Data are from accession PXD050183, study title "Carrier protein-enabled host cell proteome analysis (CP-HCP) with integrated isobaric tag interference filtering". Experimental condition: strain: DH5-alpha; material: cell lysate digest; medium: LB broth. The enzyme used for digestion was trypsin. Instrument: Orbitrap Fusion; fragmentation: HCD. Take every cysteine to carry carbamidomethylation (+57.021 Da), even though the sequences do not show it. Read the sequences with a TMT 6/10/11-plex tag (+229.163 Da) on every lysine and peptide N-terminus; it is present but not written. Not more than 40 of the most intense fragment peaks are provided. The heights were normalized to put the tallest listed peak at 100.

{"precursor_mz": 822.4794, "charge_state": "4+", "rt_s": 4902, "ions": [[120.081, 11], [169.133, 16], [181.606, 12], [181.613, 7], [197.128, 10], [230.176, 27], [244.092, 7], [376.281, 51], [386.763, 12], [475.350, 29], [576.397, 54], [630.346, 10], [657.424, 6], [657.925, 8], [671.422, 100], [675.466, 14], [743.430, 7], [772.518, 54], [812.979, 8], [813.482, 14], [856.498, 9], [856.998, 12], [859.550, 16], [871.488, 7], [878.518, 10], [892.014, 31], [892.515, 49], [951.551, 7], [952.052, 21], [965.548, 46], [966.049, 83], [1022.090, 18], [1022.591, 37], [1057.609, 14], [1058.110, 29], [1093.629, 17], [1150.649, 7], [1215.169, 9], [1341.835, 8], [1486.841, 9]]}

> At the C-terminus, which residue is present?
K (lysine).

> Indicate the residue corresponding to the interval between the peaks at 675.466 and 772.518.
The two peaks differ by 97.052; this matches proline (P), residue mass 97.053.

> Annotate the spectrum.
376.281	y1
475.350	y2
576.397	y3
675.466	y4
772.518	y5
386.763	y5²⁺
859.550	y6
630.346	b4
743.430	b5
871.488	b6
1341.835	b8
671.422	b8²⁺
812.979	b11²⁺
856.498	b12²⁺
892.014	b13²⁺
965.548	b14²⁺
1022.090	b15²⁺
1057.609	b16²⁺
1486.841	y12-H2O
169.133	int(PV-CO)
197.128	int(PV)
244.092	int(NE)
120.081	imm F
813.482	b11²⁺ M+1
856.998	b12²⁺ M+1
892.515	b13²⁺ M+1
966.049	b14²⁺ M+1
1022.591	b15²⁺ M+1
1058.110	b16²⁺ M+1

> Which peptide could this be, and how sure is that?
GSQQLQLKPGESAFIAANESPVTVK
Probability: 0.99
Competing matches: none in contention